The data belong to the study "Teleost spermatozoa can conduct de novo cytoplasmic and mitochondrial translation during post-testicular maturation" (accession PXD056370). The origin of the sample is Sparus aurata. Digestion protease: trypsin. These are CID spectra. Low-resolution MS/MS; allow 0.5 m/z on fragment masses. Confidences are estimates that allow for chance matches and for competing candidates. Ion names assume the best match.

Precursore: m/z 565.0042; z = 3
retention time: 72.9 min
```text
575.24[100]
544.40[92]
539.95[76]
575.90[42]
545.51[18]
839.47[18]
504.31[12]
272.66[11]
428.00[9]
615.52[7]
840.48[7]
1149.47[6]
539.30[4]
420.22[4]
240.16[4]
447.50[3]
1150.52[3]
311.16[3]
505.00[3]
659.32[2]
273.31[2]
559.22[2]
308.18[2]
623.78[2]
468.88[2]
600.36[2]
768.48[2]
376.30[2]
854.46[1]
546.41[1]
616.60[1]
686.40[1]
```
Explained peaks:
376.30 y1
447.50 y2
544.40 y3
272.66 y3++
615.52 y4
428.00 y7++
600.36 b4
768.48 b6
839.47 b7
420.22 b7++
504.31 b9++
539.95 b10++
1149.47 b11
575.24 b11++
659.32 b13++
273.31 a1
559.22 parent-H2O+++
545.51 y3 isotope
616.60 y4 isotope
840.48 b7 isotope
1150.52 b11 isotope
Ranked matches:
* (tmt)-AEVAPAAPAAAPAK(tmt), firm, 99%
Theoretical neutral mass: 1691.9976 Da; Mass error: -4.0 ppm; Intensity explained: 85%; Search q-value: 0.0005; Protein: Histone H1 (A0A671WNY4); Residues: 2-15; Species: Sparus aurata; Measured neutral mass: 1691.991 Da